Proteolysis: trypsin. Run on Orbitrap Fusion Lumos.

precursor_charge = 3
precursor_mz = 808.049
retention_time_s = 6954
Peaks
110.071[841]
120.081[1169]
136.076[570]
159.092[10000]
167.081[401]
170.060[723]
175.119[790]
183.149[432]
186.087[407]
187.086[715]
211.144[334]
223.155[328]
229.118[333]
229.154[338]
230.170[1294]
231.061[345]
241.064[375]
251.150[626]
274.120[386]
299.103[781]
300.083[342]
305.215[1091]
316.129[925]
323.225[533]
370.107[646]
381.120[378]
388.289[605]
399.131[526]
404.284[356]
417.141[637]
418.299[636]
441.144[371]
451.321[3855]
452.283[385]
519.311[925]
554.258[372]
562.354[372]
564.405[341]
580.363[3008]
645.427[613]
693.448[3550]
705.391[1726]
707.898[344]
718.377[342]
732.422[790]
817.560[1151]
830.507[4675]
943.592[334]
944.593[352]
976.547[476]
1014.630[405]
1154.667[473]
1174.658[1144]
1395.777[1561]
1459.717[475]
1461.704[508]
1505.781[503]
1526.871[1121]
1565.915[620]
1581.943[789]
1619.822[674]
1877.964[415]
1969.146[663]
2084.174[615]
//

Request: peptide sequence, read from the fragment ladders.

In neutral form, the 3+ precursor at m/z 808.049 has a mass of 2421.125 Da.

y series, reading in from the C-terminus, initial value water plus a proton (19.018):
y1 451.321: +432.303 = K(+304.21)
y2 580.363: +129.042 = E
y3 693.448: +113.085 = L/I
y4 830.507: +137.059 = H
y5 943.592: +113.085 = L/I
y6 1014.630: +71.038 = A
y7 1174.658: +160.028 = C(+57.02)
y ion 1505.781: +331.123 = a gap that this step does not resolve
y ion 1619.822: +114.041 = N
MH+ minus the last y ion: 802.31 = a gap that this step does not resolve

b ladder, read from the N-terminal end, beginning with a proton (1.007):
b2 231.061: +230.054 = perhaps D + D
b3 417.141: +186.080 = W

Given the precursor mass, the b ion at 417.141 and the y ion at 1619.822 break bonds that are 386.18 apart: a gap that this step does not resolve

That gives [230.054 Da]W[386.18 Da]N[331.123 Da]C[+57.0215]ALHLEK[+304.2071]; these steps do not settle the rest. L stands for leucine or isoleucine, which have the same mass.

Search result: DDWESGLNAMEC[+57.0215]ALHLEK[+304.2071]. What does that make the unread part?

230.054 = DD (calculated 230.054)
386.18 = ESGL (calculated 386.180)
331.123 = AME (calculated 331.120)
Total: 2421.127 Da calculated, 2421.125 Da from the precursor.

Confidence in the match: 0.99
Ions assigned: y1 +K[+304.2071] 451.321, y2 +E 580.363, y3 +L 693.448, y4 +H 830.507, y5 +L 943.592, y6 +A 1014.630, y7 +C[+57.0215] 1174.658, y10 +AME 1505.781, y11 +N 1619.822, b2 +DD 231.061, b3 +W 417.141, y2-H2O 562.354, b3-H2O 399.131, int NA 186.087, int LH-CO 223.155, int LH 251.150, int WE 316.129, imm. H 110.071, imm. W 159.092, whole tag 305.215, y5 iso1 944.593